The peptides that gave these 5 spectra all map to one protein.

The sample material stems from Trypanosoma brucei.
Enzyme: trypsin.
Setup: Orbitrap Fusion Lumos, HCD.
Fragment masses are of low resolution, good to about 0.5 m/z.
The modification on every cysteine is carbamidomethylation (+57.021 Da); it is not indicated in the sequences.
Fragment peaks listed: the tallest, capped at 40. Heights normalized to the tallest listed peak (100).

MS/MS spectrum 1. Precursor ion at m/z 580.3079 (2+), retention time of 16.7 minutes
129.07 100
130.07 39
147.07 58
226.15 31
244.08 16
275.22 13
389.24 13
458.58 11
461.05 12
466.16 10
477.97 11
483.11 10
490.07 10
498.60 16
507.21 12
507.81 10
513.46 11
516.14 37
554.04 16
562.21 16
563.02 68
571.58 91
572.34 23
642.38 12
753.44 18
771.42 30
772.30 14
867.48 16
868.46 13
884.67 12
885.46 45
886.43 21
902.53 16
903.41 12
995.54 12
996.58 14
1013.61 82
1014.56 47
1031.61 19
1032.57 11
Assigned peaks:
| m/z | ion |
|---|---|
| 147.07 | y1 +K |
| 275.22 | y2 +K |
| 389.24 | y3 +N |
| 516.14 | y8++ |
| 244.08 | b2 +EN |
| 642.38 | b5 +LRE |
| 771.42 | b6 +E |
| 885.46 | b7 +N |
| 1013.61 | b8 +K |
| 129.07 | y1-H2O |
| 226.15 | b2-H2O |
| 753.44 | b6-H2O |
| 867.48 | b7-H2O |
| 995.54 | b8-H2O |
| 996.58 | b8-NH3 |
| 571.58 | parent-H2O++ |
| 772.30 | b6 isotope |
| 886.43 | b7 isotope |
| 1014.56 | b8 isotope |
Candidate: ENLREENKK (99%)

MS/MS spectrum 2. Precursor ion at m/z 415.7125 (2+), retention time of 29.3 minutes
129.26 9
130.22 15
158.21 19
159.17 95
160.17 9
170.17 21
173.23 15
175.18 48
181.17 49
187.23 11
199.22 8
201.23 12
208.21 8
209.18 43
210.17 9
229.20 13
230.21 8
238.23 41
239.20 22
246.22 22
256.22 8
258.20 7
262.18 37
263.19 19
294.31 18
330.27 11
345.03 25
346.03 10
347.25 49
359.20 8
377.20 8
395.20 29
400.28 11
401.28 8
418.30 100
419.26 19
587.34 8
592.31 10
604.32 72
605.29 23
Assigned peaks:
| m/z | ion |
|---|---|
| 175.18 | y1 +R |
| 246.22 | y2 +A |
| 347.25 | y3 +T |
| 418.30 | y4 +A |
| 604.32 | y5 +W |
| 229.20 | y2-NH3 |
| 330.27 | y3-NH3 |
| 400.28 | y4-H2O |
| 587.34 | y5-NH3 |
| 209.18 | b2-H2O |
| 395.20 | b3-H2O |
| 199.22 | a2 |
| 159.17 | imm W |
| 419.26 | y4 isotope |
| 605.29 | y5 isotope |
Candidate: EPWATAR (99%)

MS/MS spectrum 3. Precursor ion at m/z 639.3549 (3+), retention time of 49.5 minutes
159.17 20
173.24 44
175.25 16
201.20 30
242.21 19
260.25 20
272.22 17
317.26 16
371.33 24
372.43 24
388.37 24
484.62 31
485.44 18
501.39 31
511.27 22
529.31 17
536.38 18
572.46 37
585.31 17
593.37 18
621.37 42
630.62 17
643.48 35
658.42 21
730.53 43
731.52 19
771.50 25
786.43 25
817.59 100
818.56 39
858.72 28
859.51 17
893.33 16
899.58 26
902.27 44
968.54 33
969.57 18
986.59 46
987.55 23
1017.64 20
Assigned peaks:
| m/z | ion |
|---|---|
| 260.25 | y2 +LK |
| 388.37 | y3 +Q |
| 501.39 | y4 +I |
| 572.46 | y5 +A |
| 643.48 | y6 +A |
| 730.53 | y7 +S |
| 817.59 | y8 +S |
| 1017.64 | y10 +SL |
| 858.72 | y16++ |
| 902.27 | y17++ +S |
| 201.20 | b2 +LS |
| 529.31 | b5 +DGR |
| 658.42 | b6 +E |
| 771.50 | b7 +I |
| 899.58 | b8 +Q |
| 986.59 | b9 +S |
| 371.33 | y3-NH3 |
| 511.27 | b5-H2O |
| 968.54 | b9-H2O |
| 173.24 | a2 |
| 242.21 | y2-H2O or y4-H2O++ |
| 731.52 | y7 isotope |
| 818.56 | y8 isotope |
| 969.57 | b9-H2O isotope |
| 987.55 | b9 isotope |
Candidate: LSDGREIQSLSSAAIQLK (99%)

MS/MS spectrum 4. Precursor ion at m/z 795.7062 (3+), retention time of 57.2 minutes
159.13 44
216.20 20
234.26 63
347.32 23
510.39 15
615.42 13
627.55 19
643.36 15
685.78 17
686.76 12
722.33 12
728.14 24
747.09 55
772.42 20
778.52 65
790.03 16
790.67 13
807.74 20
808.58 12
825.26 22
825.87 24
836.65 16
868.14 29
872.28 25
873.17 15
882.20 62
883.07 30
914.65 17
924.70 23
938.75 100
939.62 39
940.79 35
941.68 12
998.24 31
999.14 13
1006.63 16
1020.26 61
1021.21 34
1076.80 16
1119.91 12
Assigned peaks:
| m/z | ion |
|---|---|
| 234.26 | y2 +SK |
| 347.32 | y3 +L |
| 510.39 | y4 +Y |
| 685.78 | y11++ |
| 807.74 | y13++ +IM |
| 872.28 | y14++ +E |
| 627.55 | y15+++ +H |
| 998.24 | y16++ +D |
| 728.14 | y17+++ +W |
| 643.36 | b5 |
| 772.42 | b6 +E |
| 825.26 | b13++ |
| 882.20 | b14++ +L |
| 938.75 | b15++ +L |
| 1020.26 | b16++ +Y |
| 1076.80 | b17++ +L |
| 216.20 | y2-H2O |
| 615.42 | a5 |
| 747.09 | y18+++ or b18+++ |
| 1119.91 | y18++ or b18++ |
| 790.03 | parent-H2O+++ |
| 159.13 | imm W |
Candidate: FGWDHEIMSDRDCLLYLSK (99%)

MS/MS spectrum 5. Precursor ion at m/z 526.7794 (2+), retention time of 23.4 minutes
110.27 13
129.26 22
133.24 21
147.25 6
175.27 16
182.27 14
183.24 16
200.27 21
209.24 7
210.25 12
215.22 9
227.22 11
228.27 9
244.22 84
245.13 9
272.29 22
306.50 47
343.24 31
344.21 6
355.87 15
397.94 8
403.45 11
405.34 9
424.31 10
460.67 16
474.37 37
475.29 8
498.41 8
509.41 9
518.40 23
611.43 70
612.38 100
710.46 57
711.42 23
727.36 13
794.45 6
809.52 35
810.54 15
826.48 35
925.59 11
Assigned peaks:
| m/z | ion |
|---|---|
| 175.27 | y1 +R |
| 403.45 | y3 +VE |
| 474.37 | y4 +A |
| 611.43 | y5 +H |
| 306.50 | y5++ |
| 710.46 | y6 +V |
| 355.87 | y6++ |
| 809.52 | y7 +V |
| 405.34 | y7++ |
| 244.22 | b2 +DQ |
| 343.24 | b3 +V |
| 227.22 | b2-NH3 |
| 424.31 | b4-H2O |
| 110.27 | imm H |
| 475.29 | y4 isotope |
| 711.42 | y6 isotope |
| 810.54 | y7 isotope |
Candidate: DQVVHAVER (99%)

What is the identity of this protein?
Uncharacterized protein (Tb10.26.0630, Q389K6).

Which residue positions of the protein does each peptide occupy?
ENLREENKK (112-120), FGWDHEIMSDRDCLLYLSK (428-446), LSDGREIQSLSSAAIQLK (781-798), DQVVHAVER (951-959), EPWATAR (1064-1070).

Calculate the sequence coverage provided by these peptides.
62 of the 1386 residues, or 4%.